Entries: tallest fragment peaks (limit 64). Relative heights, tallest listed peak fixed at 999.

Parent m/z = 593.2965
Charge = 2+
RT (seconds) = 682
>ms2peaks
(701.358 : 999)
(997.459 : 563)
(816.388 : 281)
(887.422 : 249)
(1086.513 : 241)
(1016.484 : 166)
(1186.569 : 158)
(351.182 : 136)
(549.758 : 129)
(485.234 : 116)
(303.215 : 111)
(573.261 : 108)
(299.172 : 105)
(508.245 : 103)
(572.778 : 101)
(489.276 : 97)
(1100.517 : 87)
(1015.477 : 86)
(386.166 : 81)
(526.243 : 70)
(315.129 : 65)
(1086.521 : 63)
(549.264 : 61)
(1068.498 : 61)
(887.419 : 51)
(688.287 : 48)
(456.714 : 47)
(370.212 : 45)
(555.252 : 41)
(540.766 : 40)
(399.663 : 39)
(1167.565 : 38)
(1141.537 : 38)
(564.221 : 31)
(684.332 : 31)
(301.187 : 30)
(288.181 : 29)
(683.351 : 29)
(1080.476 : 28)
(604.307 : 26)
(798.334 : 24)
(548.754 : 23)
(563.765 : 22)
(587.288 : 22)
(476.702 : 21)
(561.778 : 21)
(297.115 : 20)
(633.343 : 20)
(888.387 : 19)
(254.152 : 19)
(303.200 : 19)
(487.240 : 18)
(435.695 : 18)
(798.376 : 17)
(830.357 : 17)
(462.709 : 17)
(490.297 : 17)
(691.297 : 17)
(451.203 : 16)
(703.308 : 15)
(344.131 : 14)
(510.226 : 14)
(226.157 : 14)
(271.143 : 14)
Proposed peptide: VAQADPDADRK (confident)
PTMs: none
Monoisotopic mass: 1184.5786 Da
Explained intensity: 67%
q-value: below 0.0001
Protein's organism: Caulobacter vibrioides
Precursor neutral mass: 1184.578 Da
Stretches of unproven order: A8-D9, R10-K11
Assigned peaks: y6 701.358 | y9-H2O 997.459 | y7 816.388 | y8 887.422 | y10 1086.513 | y6++ 351.182 | b5 485.234 | y2 303.215 | b3 299.172 | y9++ 508.245 | y4 489.276 | y9 1015.477 | AQAD internal 386.166 | QAD internal 315.129 | y10-H2O 1068.498 | b4 370.212 | PDADR internal 555.252 | y6-NH3 684.332 | y6-H2O 683.351 | y5 604.307 | y5-NH3 587.288 | y8-NH3++ 435.695 | y7-H2O 798.376 | AQA internal 271.143

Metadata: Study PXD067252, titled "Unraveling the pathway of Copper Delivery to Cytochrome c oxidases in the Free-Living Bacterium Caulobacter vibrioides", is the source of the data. Sample from Caulobacter vibrioides NA1000. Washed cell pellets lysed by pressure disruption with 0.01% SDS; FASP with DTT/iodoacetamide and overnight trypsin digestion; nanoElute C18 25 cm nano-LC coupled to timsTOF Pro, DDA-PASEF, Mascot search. Conditions of this sample: strain: NA1000; material: whole cells. The peptides result from digestion with trypsin. Spectra were acquired on timsTOF Pro.